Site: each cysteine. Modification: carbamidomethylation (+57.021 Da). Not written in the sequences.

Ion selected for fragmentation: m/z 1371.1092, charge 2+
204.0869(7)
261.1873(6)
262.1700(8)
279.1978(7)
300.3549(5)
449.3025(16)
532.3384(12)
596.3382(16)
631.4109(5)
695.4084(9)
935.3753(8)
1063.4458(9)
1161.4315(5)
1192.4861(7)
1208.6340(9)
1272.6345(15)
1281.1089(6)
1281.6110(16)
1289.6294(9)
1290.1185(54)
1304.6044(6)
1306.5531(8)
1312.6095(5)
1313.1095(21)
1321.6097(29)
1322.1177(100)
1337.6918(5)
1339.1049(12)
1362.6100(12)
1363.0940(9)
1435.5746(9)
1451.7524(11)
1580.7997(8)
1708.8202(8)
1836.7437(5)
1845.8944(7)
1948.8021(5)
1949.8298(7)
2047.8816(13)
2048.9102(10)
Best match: LNES(ph)DEQHQENEGTNQLVM(ox)GIQK(+4)
How sure: 90%
Other contenders: none close
PTMs: phosphorylation on S4, oxidation on M19 and a SILAC label on K23; Mass error: +3.3 ppm; Explained intensity: 59%; Bond coverage: 9 of 22; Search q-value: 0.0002; From protein: Transcription initiation factor TFIID subunit 7 (TAF7, Q15545); Protein's organism: Homo sapiens; Stretches of unproven order: L1-Q7, E12-L17, G20-I21, Q22-K23
Marked peaks: 279.1978 y2+, 449.3025 y4+, 596.3382 y5+, 695.4084 y6+, 1337.6918 y12+, 1451.7524 y13+, 1580.7997 y14+, 1708.8202 y15+, 1845.8944 y16+, 1161.4315 b9+, 261.1873 y2-H2O+, 262.1700 y2-NH3+, 532.3384 y5-CH4SO+, 631.4109 y6-CH4SO+, 935.3753 b8-H3PO4+, 1063.4458 b9-H3PO4+, 1192.4861 b10-H3PO4+, 1306.5531 b11-H3PO4+, 1435.5746 b12-H3PO4+, 1948.8021 b17-H3PO4+, 2047.8816 b18-H3PO4+, 1322.1177 precursor-H3PO4++, 1339.1049 precursor-CH4SO++, 1362.6100 precursor-NH3++

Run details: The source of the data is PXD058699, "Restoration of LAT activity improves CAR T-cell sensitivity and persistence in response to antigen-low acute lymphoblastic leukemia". Source species: Homo sapiens. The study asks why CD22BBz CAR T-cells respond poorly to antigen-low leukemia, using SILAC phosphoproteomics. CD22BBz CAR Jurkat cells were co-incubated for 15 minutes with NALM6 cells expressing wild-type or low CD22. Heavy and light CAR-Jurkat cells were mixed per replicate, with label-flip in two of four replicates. Experimental condition: strain: Jurkat (CD22BBz CAR clone) co-incubated with NALM6; material: cells; time: 15 min co-incubation; extract: phosphopeptides (TiO2 and Fe-NTA enrichment); fraction: high pH fraction 11. The proteins were cleaved with trypsin. Run on Q Exactive HF-X, fragmented with HCD.